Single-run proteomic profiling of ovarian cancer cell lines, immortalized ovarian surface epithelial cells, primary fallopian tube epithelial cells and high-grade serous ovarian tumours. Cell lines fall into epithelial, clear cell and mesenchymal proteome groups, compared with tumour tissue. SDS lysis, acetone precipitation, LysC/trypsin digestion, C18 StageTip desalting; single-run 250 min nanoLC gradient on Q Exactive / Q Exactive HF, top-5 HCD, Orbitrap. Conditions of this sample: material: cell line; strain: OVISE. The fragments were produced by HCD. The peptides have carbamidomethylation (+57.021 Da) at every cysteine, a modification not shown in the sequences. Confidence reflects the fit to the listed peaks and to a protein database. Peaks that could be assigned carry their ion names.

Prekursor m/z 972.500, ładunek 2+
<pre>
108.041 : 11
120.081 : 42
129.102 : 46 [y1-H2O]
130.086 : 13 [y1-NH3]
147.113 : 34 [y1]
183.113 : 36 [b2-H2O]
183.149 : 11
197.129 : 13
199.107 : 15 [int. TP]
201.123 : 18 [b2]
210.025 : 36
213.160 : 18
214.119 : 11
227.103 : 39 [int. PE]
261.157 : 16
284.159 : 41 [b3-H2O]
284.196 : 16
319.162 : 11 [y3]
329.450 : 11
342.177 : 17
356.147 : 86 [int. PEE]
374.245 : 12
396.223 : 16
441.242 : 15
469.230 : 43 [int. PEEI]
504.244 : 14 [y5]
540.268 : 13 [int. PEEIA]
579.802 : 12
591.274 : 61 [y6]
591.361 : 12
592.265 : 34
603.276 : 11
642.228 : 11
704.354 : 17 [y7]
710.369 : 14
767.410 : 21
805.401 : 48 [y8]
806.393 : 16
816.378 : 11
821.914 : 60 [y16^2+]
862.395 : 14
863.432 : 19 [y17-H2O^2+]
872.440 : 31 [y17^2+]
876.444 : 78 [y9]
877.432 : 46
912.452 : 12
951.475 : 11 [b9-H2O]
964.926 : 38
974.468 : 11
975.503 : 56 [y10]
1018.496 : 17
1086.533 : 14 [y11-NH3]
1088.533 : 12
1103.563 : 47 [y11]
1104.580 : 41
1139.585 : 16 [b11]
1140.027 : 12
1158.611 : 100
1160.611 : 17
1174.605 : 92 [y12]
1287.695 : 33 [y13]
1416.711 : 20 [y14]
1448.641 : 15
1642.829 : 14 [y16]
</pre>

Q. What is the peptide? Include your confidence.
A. VTTPEEIAQVATISANGDK - 0.99

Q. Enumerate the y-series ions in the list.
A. y1, y3, y5, y6, y7, y8, y9, y10, y11, y12, y13, y14, y16 and y17.

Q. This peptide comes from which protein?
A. 60 kDa heat shock protein, mitochondrial (HSPD1, P10809), residues 162 to 180.

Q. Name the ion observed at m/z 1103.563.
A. What appears at m/z 1103.563 is y11, namely the last 11 residues (QVATISANGDK), charge 1+.